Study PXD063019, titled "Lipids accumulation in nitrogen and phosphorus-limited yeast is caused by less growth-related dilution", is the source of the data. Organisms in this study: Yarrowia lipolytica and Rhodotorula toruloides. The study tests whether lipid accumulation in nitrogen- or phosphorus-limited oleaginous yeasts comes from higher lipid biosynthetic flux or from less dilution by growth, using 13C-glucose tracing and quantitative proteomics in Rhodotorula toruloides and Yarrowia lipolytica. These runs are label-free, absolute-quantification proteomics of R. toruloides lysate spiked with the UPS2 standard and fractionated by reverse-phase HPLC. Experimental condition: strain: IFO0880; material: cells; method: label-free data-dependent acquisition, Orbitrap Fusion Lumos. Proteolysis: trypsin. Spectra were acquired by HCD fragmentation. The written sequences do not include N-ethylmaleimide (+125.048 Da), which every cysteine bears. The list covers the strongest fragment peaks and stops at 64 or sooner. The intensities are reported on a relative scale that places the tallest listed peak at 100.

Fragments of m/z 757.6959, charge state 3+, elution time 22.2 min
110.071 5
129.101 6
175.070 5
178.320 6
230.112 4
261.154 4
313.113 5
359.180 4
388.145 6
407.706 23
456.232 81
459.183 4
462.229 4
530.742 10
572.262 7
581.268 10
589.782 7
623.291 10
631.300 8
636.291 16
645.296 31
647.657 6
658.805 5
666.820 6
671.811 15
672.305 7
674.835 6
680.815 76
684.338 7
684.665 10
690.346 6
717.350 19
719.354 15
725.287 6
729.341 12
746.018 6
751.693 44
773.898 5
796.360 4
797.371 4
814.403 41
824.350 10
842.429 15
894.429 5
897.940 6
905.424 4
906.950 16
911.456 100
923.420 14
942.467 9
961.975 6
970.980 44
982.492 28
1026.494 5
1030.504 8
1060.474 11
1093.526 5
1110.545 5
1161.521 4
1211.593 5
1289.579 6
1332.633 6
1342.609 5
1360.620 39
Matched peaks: imm. H 110.071, y1-18 129.101, a2 175.070, int(TQ) 230.112, y2 261.154, b3-18 313.113, y7^2 359.180, b4 388.145, y8^2 407.706, y9^2 456.232, b5 459.183, y4 462.229, b10^2 530.742, b11-18^2 572.262, b11^2 581.268, b12-18^2 636.291, b12^2 645.296, y19^3 647.657, b13-18^2 671.811, b13-17^2 672.305, y13^2 674.835, b13^2 680.815, y20^3 690.346, y7 717.350, y21^3 719.354, b7 725.287, b14^2 729.341, precursor-18^3 751.693, y15^2 773.898, a8 796.360, y8-17 797.371, y8 814.403, b8 824.350, y16^2 842.429, y9-17 894.429, y17-18^2 897.940, b18^2 905.424, y17^2 906.950, y9 911.456, b9 923.420, y18^2 942.467, y19-18^2 961.975, y19^2 970.980, y10 982.492, y20-17^2 1026.494, b10 1060.474, y11-17 1093.526, y11 1110.545, b11 1161.521, y12 1211.593, b12 1289.579, a13 1332.633, b13-18 1342.609, b13 1360.620
Best match: DSQGAEHVVHTQAPPPSASNNK (99%)
Modifications: none
Calculated monoisotopic mass: 2270.0676 Da
Error: -0.8 ppm
Bond coverage: 17 of 21
Order not fixed by the main ion series: P16-A18, S19-N20, N21-K22